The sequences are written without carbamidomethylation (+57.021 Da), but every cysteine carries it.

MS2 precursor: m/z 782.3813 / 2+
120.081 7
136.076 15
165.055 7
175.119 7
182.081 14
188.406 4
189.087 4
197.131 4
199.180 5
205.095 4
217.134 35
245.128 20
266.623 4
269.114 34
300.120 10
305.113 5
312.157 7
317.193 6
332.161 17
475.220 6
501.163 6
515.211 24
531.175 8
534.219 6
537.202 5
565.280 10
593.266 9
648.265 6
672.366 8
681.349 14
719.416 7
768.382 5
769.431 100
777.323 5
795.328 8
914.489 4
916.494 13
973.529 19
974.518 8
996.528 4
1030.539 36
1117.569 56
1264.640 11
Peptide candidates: {"SDPFSGGFPGNAIAAR": "firm, 99%"}
Modifications: none | Elemental formula: C69H102N20O22 | Monoisotopic mass: 1562.7478 Da | Share of listed intensity explained: 66% | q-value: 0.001 | Taxon: Dictyostelium discoideum | Residues whose order the peaks leave open: S1-D2, P9-I13
Assignments:
y8	769.431
y12	1117.569
y11	1030.539
int. PF-CO	217.134
int. PF	245.128
y10	973.529
int. PFS	332.161
y14^2	681.349
y9	916.494
y13	1264.640
b3	300.120
int. PFSGGF	593.266
b8	795.328
imm. F	120.081
y1	175.119
b7	648.265
b5	534.219
y3	317.193
b8-H2O	777.323
int. GF	205.095

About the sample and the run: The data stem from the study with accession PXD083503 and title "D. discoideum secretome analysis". The sample is from Dictyostelium discoideum. Cleaved with trypsin. Spectra were acquired on Q Exactive.